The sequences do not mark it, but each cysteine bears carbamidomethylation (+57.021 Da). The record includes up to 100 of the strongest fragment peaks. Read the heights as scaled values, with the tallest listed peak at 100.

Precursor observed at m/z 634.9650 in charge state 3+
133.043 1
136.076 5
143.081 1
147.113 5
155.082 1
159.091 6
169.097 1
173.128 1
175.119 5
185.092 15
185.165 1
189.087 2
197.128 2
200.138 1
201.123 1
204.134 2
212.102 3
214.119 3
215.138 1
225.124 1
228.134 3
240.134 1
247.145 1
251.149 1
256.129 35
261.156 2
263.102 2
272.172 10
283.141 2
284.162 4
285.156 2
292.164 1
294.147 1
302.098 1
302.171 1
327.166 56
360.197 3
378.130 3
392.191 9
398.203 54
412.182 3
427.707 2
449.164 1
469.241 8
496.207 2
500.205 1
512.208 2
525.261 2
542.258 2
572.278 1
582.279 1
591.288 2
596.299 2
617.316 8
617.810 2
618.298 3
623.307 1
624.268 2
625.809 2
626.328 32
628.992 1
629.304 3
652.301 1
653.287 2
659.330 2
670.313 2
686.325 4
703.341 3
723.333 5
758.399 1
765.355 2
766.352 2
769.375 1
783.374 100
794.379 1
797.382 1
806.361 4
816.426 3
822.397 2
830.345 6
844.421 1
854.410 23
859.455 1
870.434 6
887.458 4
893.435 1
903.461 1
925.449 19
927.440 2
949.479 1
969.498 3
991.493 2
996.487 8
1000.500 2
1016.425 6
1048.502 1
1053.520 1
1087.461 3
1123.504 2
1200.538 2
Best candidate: KYPNAELAWCQEEHK
ID confidence: 90%
Matched intensity: 11%
Cleavages seen: 8 of 14
Protein: 2-oxoglutarate dehydrogenase complex component E1 (Ogdh, Q60597)
Organism: Mus musculus
Measured neutral mass: 1901.873 Da
Peptide ends: one end was not made by the enzyme
Residues the ladder does not order: K1-Y2, P3-E6, E12-H14
Peaks accounted for: 159.091 = imm. W | 830.345 = y6 | 1016.425 = y7 | 870.434 = b8-NH3 | 136.076 = imm. Y | 147.113 = y1 | 887.458 = b8 | 806.361 = y13²⁺ | 703.341 = b6 | 1087.461 = y8 | 816.426 = b7 | 542.258 = y4 | 670.313 = y5 | 653.287 = y5-NH3 | 1200.538 = y9 | 292.164 = b2 | 133.043 = imm. C(cam) | 500.205 = y7-NH3²⁺ | 652.301 = y5-H2O

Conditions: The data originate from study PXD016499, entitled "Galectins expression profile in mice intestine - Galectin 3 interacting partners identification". Taxon: Mus musculus. Sample details: strain: C57BL/6; material: jejunum enterocytes. Protease: trypsin. The data were collected using HCD fragmentation.